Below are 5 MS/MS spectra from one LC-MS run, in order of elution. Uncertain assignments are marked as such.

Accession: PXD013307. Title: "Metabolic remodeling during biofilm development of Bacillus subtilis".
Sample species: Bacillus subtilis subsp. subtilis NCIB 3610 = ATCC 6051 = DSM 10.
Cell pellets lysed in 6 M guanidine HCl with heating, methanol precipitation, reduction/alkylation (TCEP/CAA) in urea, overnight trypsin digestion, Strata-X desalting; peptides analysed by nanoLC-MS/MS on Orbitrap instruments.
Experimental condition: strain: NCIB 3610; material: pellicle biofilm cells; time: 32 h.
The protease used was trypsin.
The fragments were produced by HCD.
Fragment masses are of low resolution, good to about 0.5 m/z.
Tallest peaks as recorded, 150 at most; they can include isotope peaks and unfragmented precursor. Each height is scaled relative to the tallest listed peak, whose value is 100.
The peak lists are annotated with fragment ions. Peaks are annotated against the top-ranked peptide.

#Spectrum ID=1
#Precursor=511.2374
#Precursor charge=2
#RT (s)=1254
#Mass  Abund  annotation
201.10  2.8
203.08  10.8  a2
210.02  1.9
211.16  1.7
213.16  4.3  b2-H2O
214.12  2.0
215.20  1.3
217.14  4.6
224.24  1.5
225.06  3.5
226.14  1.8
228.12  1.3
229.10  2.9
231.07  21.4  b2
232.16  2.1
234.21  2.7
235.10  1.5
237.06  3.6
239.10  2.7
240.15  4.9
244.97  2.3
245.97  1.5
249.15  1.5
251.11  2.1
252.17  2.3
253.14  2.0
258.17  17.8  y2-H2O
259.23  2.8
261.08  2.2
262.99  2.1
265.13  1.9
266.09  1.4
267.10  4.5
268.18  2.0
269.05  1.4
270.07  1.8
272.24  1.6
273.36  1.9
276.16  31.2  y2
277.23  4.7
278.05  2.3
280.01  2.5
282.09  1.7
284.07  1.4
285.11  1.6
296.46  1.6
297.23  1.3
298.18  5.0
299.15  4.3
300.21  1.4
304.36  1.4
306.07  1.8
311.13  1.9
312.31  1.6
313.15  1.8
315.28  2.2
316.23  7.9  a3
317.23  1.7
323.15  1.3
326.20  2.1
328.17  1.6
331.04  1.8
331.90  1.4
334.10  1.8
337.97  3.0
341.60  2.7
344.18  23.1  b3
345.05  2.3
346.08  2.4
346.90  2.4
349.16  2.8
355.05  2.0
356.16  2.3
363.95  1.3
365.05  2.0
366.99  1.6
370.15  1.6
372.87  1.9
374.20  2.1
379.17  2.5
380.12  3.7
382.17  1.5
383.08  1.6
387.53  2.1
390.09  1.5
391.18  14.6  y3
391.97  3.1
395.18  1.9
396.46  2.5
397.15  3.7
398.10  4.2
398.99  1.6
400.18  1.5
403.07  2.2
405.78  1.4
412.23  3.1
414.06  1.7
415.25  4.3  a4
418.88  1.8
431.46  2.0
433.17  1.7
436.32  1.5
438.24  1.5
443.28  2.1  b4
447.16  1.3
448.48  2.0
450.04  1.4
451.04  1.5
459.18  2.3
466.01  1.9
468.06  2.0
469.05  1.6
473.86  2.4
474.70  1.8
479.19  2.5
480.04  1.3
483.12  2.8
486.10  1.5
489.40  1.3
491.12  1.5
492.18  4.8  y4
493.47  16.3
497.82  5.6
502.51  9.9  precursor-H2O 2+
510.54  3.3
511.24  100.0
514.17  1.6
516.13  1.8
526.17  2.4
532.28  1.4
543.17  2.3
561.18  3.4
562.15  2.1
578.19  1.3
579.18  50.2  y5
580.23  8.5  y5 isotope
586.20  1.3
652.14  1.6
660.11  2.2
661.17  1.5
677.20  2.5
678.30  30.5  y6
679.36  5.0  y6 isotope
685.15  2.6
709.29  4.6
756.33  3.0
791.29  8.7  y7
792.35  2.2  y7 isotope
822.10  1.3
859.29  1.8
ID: DDLVSTN(+0.98)EK, 0.98

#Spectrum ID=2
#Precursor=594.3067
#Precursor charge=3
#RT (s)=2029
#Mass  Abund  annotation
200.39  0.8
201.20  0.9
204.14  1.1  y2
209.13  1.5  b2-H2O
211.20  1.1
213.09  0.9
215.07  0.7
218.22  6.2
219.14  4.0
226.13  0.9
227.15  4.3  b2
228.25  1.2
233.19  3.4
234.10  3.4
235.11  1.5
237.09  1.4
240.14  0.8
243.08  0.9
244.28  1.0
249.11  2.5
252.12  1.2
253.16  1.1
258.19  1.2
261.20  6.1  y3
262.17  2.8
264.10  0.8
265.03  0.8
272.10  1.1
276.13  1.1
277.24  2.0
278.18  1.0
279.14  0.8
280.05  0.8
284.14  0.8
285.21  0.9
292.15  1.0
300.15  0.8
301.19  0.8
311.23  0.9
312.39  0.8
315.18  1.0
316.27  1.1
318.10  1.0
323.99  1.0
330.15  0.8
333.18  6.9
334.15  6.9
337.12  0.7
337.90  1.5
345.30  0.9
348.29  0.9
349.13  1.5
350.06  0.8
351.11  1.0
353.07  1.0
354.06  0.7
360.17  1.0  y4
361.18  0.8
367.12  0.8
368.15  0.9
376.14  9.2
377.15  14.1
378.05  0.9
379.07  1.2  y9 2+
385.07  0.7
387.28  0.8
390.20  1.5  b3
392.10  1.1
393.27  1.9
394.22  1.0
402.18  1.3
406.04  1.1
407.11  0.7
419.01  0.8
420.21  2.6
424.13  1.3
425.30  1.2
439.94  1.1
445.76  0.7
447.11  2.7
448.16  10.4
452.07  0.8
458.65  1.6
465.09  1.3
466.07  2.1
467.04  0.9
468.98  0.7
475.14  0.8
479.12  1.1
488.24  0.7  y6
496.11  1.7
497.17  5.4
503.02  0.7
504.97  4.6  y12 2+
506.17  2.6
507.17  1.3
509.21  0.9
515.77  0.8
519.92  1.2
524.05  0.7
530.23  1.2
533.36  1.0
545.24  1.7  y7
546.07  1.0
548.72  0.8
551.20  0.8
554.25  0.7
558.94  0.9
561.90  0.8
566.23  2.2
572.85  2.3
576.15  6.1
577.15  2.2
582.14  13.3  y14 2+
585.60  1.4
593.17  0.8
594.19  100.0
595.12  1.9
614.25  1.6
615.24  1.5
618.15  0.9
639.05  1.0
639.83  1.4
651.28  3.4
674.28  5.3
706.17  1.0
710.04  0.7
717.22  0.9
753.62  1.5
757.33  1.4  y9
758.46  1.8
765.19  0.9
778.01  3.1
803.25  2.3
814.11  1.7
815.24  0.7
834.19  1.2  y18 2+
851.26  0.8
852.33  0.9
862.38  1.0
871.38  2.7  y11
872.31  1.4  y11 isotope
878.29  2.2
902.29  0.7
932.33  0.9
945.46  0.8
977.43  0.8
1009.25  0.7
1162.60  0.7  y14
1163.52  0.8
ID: IIYLDPGHGGPDGGAVGGK isolated at M+1, 0.99

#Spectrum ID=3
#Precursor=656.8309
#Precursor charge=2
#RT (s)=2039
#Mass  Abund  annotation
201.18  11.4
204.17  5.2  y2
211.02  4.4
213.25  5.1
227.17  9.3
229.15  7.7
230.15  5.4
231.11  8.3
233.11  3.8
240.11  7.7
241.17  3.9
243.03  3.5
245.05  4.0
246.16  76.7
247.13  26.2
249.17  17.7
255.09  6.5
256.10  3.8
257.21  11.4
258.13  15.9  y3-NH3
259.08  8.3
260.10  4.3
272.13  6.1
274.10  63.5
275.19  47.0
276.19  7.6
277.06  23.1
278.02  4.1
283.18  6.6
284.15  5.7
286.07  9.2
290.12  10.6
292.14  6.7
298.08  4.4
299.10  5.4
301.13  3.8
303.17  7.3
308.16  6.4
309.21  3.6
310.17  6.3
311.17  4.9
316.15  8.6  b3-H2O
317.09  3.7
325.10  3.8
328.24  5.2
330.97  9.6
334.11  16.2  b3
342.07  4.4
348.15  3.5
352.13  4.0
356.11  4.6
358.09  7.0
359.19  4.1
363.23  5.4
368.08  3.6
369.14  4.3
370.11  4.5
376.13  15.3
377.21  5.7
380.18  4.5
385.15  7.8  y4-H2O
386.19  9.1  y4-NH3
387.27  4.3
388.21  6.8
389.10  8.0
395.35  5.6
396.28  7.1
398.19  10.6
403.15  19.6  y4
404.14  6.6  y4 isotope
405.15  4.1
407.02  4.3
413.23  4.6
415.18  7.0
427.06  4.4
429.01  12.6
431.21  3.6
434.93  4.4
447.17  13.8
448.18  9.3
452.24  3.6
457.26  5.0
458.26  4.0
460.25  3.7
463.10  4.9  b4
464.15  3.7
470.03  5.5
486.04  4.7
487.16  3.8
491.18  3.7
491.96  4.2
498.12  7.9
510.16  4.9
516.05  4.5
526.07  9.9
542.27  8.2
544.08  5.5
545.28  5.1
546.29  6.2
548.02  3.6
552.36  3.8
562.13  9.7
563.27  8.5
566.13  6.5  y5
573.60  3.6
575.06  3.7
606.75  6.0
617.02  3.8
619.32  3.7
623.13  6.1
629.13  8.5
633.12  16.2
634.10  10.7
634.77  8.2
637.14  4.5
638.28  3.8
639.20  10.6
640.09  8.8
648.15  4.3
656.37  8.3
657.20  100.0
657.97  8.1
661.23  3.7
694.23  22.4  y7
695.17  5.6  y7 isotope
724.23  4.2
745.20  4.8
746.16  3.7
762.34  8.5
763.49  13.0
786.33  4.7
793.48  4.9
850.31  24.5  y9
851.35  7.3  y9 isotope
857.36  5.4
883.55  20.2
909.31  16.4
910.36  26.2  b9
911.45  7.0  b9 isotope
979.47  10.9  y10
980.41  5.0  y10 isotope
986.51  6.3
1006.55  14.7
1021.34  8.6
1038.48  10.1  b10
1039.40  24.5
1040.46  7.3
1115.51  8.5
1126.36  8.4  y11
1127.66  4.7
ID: SVFEGVGAYQAGK, 0.99

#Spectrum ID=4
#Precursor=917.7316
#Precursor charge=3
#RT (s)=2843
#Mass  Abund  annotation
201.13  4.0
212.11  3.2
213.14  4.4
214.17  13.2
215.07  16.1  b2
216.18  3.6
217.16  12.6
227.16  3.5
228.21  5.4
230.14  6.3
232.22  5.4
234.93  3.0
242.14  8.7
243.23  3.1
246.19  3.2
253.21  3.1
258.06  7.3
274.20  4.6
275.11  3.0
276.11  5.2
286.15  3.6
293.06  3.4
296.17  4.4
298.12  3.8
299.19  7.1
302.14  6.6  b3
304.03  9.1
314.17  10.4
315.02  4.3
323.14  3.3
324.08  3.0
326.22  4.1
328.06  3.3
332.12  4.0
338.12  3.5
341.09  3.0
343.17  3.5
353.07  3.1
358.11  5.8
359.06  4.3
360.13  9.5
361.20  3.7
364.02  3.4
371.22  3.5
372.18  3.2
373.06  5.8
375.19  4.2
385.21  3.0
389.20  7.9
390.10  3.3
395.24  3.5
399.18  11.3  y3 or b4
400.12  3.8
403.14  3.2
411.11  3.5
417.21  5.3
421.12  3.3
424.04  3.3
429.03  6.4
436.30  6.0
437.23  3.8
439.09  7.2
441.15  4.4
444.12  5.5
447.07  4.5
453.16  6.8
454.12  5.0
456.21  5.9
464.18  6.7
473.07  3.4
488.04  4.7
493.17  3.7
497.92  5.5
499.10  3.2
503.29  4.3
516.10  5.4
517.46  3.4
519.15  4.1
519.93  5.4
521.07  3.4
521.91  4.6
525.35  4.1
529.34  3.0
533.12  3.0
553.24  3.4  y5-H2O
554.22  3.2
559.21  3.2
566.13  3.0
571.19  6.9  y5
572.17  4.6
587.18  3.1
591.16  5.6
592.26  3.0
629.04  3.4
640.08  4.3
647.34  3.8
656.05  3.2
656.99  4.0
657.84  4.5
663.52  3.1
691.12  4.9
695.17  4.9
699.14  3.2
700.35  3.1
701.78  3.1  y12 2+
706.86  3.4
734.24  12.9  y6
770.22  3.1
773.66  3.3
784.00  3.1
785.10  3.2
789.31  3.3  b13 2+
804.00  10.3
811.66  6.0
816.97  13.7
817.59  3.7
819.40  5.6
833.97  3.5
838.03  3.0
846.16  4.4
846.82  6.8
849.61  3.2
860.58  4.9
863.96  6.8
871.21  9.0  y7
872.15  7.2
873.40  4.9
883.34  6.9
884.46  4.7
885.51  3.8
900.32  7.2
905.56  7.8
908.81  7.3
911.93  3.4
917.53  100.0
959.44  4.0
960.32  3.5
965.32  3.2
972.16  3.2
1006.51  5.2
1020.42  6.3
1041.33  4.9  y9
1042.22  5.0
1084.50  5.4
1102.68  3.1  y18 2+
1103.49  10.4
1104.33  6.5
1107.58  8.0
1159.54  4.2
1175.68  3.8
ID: TLSPFDC(+57.02)YEAYTEMGIHYGDSHR isolated at M+2, 0.90

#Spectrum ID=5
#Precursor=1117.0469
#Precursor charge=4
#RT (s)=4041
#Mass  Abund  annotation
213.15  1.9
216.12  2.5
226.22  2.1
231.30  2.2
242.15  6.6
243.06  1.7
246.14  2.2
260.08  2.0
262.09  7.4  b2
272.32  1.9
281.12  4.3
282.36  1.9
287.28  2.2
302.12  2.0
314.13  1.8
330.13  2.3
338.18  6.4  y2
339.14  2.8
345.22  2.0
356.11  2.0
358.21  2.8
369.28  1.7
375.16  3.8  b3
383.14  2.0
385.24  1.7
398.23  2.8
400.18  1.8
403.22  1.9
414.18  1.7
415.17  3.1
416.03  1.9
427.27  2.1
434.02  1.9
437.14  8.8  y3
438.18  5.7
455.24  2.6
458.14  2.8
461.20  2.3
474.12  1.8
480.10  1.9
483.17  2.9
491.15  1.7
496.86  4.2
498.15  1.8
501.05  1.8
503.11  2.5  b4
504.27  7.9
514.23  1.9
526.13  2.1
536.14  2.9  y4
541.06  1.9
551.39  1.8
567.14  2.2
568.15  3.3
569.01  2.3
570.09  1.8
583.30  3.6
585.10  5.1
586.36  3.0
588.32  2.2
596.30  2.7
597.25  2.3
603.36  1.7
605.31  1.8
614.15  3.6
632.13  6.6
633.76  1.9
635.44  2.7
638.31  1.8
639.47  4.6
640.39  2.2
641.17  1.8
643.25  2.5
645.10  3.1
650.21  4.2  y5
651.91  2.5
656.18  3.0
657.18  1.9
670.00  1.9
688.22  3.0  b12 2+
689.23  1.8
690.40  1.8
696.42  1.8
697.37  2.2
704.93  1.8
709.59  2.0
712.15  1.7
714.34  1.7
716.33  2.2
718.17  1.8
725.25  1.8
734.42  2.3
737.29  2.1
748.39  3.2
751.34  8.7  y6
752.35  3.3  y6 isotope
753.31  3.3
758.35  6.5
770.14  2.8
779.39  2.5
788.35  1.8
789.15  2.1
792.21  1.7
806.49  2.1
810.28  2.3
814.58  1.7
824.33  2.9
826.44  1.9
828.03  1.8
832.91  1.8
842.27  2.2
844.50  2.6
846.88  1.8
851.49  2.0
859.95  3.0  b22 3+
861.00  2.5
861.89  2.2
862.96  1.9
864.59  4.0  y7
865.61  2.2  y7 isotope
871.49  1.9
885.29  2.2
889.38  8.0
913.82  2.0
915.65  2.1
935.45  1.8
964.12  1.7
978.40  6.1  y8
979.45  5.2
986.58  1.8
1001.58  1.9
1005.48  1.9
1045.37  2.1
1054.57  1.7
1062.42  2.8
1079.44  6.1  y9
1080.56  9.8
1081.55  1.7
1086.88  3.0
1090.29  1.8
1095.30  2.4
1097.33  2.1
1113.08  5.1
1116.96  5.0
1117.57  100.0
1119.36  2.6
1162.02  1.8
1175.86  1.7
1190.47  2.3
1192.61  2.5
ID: FNLKPMDSEEAILQM(+15.99)NMLGHNFFVFTNAETNLTNVVYR isolated at M+1, 0.40 / FNLKPMDSEEAILQMNM(+15.99)LGHNFFVFTNAETNLTNVVYR isolated at M+1, 0.40 / FNLKPMDSEEAILQM(+15.99)NMLGHNFFVFTNAETN(+0.98)LTNVVYR, 0.05